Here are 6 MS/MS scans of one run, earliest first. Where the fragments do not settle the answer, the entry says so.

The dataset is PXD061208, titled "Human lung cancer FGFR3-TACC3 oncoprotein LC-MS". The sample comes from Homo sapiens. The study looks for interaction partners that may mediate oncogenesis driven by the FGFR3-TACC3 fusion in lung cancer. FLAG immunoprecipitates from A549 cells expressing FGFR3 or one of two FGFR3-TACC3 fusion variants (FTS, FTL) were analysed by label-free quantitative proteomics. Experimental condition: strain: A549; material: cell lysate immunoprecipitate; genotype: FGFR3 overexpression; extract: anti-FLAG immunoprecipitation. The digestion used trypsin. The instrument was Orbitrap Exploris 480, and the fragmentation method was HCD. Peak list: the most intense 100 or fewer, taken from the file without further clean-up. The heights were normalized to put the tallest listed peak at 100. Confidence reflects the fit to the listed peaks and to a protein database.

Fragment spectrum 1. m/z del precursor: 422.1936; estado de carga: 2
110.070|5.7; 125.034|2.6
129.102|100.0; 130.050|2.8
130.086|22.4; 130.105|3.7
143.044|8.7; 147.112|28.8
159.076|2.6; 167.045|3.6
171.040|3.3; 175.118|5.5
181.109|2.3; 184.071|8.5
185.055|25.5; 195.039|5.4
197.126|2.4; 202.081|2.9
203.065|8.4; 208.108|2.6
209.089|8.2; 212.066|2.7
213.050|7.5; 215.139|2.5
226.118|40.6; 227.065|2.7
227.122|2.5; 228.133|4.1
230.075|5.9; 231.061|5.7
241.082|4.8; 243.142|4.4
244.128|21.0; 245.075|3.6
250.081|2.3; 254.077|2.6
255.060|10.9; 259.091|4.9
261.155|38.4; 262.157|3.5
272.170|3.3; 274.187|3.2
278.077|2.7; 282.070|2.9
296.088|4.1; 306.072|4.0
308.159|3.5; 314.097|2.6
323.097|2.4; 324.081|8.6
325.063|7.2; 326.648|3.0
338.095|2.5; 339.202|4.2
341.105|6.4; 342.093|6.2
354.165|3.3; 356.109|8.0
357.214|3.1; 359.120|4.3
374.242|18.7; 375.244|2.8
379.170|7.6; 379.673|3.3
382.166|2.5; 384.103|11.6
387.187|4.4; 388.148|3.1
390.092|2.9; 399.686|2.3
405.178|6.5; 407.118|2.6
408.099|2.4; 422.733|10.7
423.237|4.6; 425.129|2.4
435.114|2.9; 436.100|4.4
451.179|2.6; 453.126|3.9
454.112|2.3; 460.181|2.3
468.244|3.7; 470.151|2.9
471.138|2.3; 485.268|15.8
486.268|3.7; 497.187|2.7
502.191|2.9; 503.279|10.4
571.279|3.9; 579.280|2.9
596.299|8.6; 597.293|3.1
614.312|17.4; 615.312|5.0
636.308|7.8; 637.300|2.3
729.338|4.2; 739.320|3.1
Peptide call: NDE[Dehydrated]ELNK (confidence 85%); NDEE[Dehydrated]LNK (confidence 5%)
These differ only in where the modification sits.
Observed mass: 842.373 Da
Peak identities, taking the likeliest candidate:
ion	m/z
y_1-H2O	129.102
y_1-NH3	130.086
y_1-H2O 13C	130.105
y_1	147.112
a_2	202.081
b_2-H2O	212.066
b_2-NH3	213.050
b_2	230.075
y_4-H2O++	243.142
y_2-NH3	244.128
y_2	261.155
y_2 13C	262.157
b_3-H2O	323.097
b_3-NH3	324.081
int(DE[Dehydrated]E-H2O)	338.095
b_3	341.105
int(E[Dehydrated]EL)	354.165
int(DE[Dehydrated]E)	356.109
y_3-NH3	357.214
y_3	374.242
y_3 13C	375.244
b_4-NH3	453.126
b_4	470.151
y_4-H2O	485.268
y_4-H2O 13C	486.268
y_4	503.279
y_5-H2O	596.299
y_5-NH3	597.293
y_5	614.312
y_5 13C	615.312
y_6	729.338

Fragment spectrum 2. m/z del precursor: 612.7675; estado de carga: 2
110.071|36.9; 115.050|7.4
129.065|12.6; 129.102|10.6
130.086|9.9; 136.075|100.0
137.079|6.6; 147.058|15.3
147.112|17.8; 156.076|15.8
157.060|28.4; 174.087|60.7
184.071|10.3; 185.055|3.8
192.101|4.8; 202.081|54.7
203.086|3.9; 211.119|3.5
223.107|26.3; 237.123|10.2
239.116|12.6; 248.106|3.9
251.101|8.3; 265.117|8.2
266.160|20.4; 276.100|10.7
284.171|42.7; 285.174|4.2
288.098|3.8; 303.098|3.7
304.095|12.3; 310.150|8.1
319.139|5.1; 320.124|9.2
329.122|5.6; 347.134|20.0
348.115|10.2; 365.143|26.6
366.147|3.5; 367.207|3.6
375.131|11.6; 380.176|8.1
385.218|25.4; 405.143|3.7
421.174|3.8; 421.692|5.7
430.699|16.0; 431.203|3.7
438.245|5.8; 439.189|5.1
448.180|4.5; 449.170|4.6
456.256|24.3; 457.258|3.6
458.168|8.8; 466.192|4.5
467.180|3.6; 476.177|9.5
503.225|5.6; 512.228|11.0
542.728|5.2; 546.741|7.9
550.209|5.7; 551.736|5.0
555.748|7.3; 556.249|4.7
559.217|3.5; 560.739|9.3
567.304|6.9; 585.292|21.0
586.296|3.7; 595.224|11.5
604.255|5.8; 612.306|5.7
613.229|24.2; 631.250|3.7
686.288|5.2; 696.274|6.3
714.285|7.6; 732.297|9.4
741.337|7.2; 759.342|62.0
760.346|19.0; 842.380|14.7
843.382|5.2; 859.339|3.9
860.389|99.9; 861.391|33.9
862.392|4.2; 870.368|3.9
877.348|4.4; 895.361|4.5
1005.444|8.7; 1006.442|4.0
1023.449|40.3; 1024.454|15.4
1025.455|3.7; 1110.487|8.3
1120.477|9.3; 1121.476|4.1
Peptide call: NSYTC[+71.0371]EATHK (confidence 90%)
Observed mass: 1223.520 Da
Peak identities:
ion	m/z
imm. H	110.071
y_1-H2O	129.102
y_1-NH3	130.086
imm. Y	136.075
imm. Y 13C	137.079
y_1	147.112
a_2	174.087
b_2-H2O	184.071
b_2-NH3	185.055
b_2	202.081
b_2 13C	203.086
int(SY-CO)	223.107
int(YT-CO)	237.123
int(TC[+71.0371]-CO)	248.106
int(SY)	251.101
int(YT)	265.117
y_2-H2O	266.160
int(TC[+71.0371])	276.100
y_2	284.171
y_2 13C	285.174
int(C[+71.0371]E)	304.095
int(ATH)	310.150
b_3-H2O	347.134
b_3-NH3	348.115
b_3	365.143
b_3 13C	366.147
y_3-H2O	367.207
int(C[+71.0371]EA)	375.131
y_6++	380.176
y_3	385.218
int(TC[+71.0371]E)	405.143
y_7-H2O++	421.692
y_7++	430.699
y_7++ 13C	431.203
y_4-H2O	438.245
int(EATH)	439.189
b_4-H2O	448.180
b_4-NH3	449.170
y_4	456.256
y_4 13C	457.258
b_4	466.192
int(TC[+71.0371]EA)	476.177
y_8-H2O++	503.225
y_8++	512.228
y_9-H2O++	546.741
y_9++	555.748
y_9++ 13C	556.249
y_5	585.292
y_5 13C	586.296
prec-NH3++	604.255
y_6-H2O	741.337
y_6	759.342
y_6 13C	760.346
y_7-H2O	842.380
y_7-H2O 13C	843.382
y_7	860.389
y_7 13C	861.391
y_7 13C2	862.392
y_8-H2O	1005.444
y_8-H2O 13C	1006.442
y_8	1023.449
y_8 13C	1024.454
y_8 13C2	1025.455
y_9	1110.487

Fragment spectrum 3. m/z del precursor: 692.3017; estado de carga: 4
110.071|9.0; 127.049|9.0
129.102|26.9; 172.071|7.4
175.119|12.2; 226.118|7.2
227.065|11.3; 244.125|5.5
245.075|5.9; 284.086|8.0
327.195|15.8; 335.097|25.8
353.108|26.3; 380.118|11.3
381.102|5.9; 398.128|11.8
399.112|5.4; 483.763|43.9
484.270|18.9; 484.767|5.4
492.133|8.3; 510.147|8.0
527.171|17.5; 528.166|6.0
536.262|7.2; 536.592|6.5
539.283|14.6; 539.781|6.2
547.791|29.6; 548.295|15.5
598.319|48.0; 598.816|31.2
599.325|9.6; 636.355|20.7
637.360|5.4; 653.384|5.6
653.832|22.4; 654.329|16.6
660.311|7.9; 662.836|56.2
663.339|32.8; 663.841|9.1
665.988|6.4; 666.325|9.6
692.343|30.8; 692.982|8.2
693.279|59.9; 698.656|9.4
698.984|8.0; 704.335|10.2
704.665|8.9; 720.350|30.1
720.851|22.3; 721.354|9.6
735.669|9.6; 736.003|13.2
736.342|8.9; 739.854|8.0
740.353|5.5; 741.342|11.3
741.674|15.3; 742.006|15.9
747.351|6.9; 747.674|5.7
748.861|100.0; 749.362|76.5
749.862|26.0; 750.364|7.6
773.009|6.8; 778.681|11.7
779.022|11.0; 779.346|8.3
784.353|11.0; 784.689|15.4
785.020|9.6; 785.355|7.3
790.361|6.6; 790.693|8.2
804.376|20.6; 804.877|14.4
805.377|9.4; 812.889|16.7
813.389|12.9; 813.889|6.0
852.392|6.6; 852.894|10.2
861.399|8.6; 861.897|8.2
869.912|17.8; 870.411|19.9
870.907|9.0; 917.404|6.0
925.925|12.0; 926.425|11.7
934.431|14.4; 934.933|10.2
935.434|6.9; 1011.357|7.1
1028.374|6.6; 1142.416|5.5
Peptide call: ED[Dehydrated]GNEEDKENQGDETQGQQPPQRR (confidence 30%); EDGNE[Dehydrated]EDKENQGDETQGQQPPQRR (confidence 25%); E[Dehydrated]DGNEEDKENQGDETQGQQPPQRR (confidence 20%)
These differ only in where the modification sits.
Observed mass: 2765.178 Da
Peak identities, taking the likeliest candidate:
ion	m/z
int(GN)	172.071
y_1	175.119
int(QP)	226.118
b_2	227.065
int(ED)	245.075
b_3	284.086
y_5++	327.195
b_4-H2O	380.118
b_4-NH3	381.102
b_4	398.128
y_8++	483.763
b_5-NH3	510.147
b_5	527.171
y_9-NH3++	539.283
y_9-NH3++ 13C	539.781
y_9++	547.791
y_9++ 13C	548.295
y_10++	598.319
y_10++ 13C	598.816
y_5-NH3	636.355
y_5-NH3 13C	637.360
y_5	653.384
y_11-H2O++	653.832
y_11-H2O++ 13C	654.329
y_11++	662.836
y_11++ 13C	663.339
y_11++ 13C2	663.841
y_17+++	665.988
y_17+++ 13C	666.325
y_18+++	704.335
y_18+++ 13C	704.665
y_12++	720.350
y_12++ 13C	720.851
y_12++ 13C2	721.354
y_13-H2O++	739.854
y_13-H2O++ 13C	740.353
y_19+++	747.351
y_13++	748.861
y_13++ 13C	749.362
y_13++ 13C2	749.862
y_13++ 13C3	750.364
y_20+++	790.361
y_20+++ 13C	790.693
y_14-NH3++	804.376
y_14-NH3++ 13C	804.877
y_14-NH3++ 13C2	805.377
y_14++	812.889
y_14++ 13C	813.389
y_14++ 13C2	813.889
y_15-NH3++	861.399
y_15-NH3++ 13C	861.897
y_15++	869.912
y_15++ 13C	870.411
y_15++ 13C2	870.907
y_16-NH3++	925.925
y_16-NH3++ 13C	926.425
y_16++	934.431
y_16++ 13C	934.933
y_16++ 13C2	935.434
b_9-NH3	1011.357
b_9	1028.374
b_10	1142.416

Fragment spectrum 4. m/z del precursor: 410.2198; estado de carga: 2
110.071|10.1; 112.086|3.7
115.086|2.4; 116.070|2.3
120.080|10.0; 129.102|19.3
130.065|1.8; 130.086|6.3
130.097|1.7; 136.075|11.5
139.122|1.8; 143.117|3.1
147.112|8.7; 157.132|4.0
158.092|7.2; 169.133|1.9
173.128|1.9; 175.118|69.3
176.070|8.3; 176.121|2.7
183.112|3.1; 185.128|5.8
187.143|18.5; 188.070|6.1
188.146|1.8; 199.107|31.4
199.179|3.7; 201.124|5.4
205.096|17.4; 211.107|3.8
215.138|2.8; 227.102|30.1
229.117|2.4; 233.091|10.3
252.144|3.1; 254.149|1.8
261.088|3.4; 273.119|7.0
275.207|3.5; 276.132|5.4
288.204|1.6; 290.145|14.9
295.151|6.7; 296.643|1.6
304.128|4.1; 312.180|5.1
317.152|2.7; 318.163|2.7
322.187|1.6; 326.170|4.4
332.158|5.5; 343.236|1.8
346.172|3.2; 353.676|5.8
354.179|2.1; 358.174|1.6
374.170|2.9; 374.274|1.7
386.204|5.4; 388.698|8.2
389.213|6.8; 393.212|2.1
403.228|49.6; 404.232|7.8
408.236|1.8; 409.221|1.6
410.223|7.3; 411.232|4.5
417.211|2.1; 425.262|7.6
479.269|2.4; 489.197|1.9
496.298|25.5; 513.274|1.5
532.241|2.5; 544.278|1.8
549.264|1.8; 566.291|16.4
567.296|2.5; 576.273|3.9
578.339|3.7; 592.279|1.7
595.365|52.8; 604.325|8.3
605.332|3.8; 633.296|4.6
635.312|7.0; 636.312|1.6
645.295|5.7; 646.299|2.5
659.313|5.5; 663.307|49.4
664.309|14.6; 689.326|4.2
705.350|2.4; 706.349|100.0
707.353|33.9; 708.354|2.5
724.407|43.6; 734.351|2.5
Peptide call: LAS[Dehydrated]YLDR (confidence 90%)
Organism: Homo sapiens; Observed mass: 818.425 Da
Peak identities:
ion	m/z
imm. R-NH3	112.086
imm. Y	136.075
a_2	157.132
y_1-NH3	158.092
y_1	175.118
y_1 13C	176.121
b_2	185.128
b_3	254.149
y_2-NH3	273.119
y_2	290.145
int(AS[Dehydrated]Y)	304.128
y_5++	318.163
int(S[Dehydrated]YL)	346.172
y_6++	353.676
y_6++ 13C	354.179
y_3-NH3	386.204
y_3	403.228
y_3 13C	404.232
prec++	410.223
b_4	417.211
y_4-NH3	549.264
y_4	566.291
y_4 13C	567.296
y_5	635.312
y_5 13C	636.312
y_6-NH3	689.326
y_6	706.349
y_6 13C	707.353
y_6 13C2	708.354

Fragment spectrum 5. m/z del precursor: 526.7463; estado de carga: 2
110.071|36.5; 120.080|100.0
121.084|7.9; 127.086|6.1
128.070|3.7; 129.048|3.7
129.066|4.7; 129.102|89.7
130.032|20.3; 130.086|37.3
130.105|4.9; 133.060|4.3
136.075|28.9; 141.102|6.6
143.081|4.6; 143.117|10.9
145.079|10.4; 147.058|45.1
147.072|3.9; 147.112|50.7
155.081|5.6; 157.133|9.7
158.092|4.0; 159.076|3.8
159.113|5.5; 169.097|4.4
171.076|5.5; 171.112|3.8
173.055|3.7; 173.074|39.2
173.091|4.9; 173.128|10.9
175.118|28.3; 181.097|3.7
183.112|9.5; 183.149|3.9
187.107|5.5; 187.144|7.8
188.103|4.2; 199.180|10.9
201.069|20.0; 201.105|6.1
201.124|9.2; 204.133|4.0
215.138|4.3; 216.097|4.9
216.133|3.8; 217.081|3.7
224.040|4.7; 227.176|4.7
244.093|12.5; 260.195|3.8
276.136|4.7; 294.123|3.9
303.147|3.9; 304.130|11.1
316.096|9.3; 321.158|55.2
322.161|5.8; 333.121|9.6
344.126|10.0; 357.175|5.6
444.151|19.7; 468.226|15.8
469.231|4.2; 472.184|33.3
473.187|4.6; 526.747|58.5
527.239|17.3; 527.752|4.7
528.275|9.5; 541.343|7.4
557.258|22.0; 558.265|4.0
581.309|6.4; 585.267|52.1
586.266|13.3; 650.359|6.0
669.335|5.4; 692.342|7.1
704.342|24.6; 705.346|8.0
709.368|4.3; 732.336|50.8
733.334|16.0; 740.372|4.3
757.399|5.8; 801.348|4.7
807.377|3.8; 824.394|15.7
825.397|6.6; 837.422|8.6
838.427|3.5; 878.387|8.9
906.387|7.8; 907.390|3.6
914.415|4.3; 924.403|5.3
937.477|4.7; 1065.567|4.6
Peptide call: unidentified
Observed mass: 1051.478 Da

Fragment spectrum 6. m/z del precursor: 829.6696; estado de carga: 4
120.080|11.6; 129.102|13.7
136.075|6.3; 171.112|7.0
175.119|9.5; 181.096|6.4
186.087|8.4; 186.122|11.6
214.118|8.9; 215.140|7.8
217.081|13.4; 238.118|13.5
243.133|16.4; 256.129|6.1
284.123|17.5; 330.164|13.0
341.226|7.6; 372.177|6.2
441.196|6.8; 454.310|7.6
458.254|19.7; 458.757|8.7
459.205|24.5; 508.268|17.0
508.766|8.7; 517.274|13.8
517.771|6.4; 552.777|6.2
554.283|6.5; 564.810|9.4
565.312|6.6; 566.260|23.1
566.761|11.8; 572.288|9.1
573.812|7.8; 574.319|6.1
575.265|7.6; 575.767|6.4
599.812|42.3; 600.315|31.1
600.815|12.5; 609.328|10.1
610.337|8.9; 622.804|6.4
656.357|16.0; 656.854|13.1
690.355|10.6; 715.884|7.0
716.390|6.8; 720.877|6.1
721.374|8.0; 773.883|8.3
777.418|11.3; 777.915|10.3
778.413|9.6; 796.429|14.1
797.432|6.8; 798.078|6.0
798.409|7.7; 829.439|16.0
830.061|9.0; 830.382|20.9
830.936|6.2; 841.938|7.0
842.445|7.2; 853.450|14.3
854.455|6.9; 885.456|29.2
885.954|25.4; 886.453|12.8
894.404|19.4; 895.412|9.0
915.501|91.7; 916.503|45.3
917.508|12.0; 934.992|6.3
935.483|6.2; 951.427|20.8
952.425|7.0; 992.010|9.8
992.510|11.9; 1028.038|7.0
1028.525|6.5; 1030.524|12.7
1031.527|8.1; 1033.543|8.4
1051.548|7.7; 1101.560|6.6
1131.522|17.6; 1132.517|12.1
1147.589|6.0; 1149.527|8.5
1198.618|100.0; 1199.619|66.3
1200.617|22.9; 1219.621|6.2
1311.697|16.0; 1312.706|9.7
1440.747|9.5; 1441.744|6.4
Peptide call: IARLS[Phospho]SGEGPTLANVSELELPADPKWELSR (confidence 65%); IARLSS[Phospho]GEGPTLANVSELELPADPKWELSR (confidence 35%)
These differ only in where the modification sits.
Organism: Homo sapiens; Observed mass: 3314.649 Da
Peak identities, taking the likeliest candidate:
ion	m/z
y_1	175.119
int(AN)	186.087
int(NV-CO)	186.122
int(NV)	214.118
int(TL)	215.140
int(SE)	217.081
int(GPT-H2O)	238.118
int(EL)	243.133
int(GPT)	256.129
int(EGP)	284.123
int(SEL)	330.164
b_3	341.226
int(ELE)	372.177
b_4	454.310
y_7++	458.254
y_7++ 13C	458.757
int(SELE)	459.205
b_11-H2O++	566.260
b_11-H2O++ 13C	566.761
b_11++	575.265
b_11++ 13C	575.767
y_10++	599.812
y_10++ 13C	600.315
y_10++ 13C2	600.815
b_12-H2O++	622.804
y_11++	656.357
y_11++ 13C	656.854
y_5	690.355
y_12++	720.877
y_12++ 13C	721.374
b_15++	773.883
y_13++	777.418
y_13++ 13C	777.915
y_13++ 13C2	778.413
b_8-H3PO4	796.429
b_8-H3PO4 13C	797.432
y_14++	841.938
y_14++ 13C	842.445
b_9-H3PO4	853.450
b_9-H3PO4 13C	854.455
y_15++	885.456
y_15++ 13C	885.954
y_15++ 13C2	886.453
b_8	894.404
b_8 13C	895.412
y_7	915.501
y_7 13C	916.503
y_7 13C2	917.508
y_16++	934.992
b_9	951.427
b_9 13C	952.425
y_17++	992.010
y_17++ 13C	992.510
y_8	1030.524
y_8 13C	1031.527
b_11-H3PO4	1051.548
y_9	1101.560
b_11-H2O	1131.522
b_11-H2O 13C	1132.517
b_11	1149.527
y_10	1198.618
y_10 13C	1199.619
y_10 13C2	1200.617
y_11	1311.697
y_11 13C	1312.706
y_12	1440.747
y_12 13C	1441.744